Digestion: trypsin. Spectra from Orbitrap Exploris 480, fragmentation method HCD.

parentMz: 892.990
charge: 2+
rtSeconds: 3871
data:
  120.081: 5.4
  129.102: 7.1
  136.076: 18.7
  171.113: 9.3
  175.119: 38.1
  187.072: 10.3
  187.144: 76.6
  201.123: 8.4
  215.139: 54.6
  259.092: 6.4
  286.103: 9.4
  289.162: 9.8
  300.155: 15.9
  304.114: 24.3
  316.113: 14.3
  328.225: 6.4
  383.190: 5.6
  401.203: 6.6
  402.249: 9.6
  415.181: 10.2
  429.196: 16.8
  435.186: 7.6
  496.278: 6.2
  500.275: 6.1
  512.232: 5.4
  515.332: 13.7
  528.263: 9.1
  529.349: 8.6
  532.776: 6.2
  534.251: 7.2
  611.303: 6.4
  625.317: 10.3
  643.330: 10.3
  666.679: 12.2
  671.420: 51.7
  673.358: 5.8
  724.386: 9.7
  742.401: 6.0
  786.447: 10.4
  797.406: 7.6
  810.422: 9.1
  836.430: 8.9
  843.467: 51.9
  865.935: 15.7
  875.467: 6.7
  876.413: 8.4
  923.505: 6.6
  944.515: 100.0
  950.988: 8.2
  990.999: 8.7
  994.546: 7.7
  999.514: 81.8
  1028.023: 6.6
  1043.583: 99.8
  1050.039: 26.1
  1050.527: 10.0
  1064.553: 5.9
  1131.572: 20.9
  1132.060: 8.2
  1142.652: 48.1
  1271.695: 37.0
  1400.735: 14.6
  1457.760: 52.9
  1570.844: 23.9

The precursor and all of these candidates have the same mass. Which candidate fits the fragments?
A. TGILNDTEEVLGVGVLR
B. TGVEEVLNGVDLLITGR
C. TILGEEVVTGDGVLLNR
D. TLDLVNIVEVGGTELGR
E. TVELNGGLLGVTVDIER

(C)
The number of matched b and y ions is 2 for A, 1 for B, 18 for C, 3 for D and 2 for E.

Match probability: 0.99
Assignments: 171.113 int LG, 175.119 y1, 187.072 int GE, 187.144 a2, 201.123 int VT, 215.139 b2, 259.092 int EE, 289.162 y2, 300.155 int LGE, 316.113 int GEE, 328.225 b3, 402.249 y3, 415.181 int GEEV, 429.196 int LGEE, 496.278 b5-H2O, 515.332 y4, 625.317 b6-H2O, 643.330 b6, 671.420 y6, 724.386 b7-H2O, 742.401 b7, 786.447 y7, 843.467 y8, 944.515 y9, 1043.583 y10, 1142.652 y11, 1271.695 y12, 1400.735 y13, 1457.760 y14, 1570.844 y15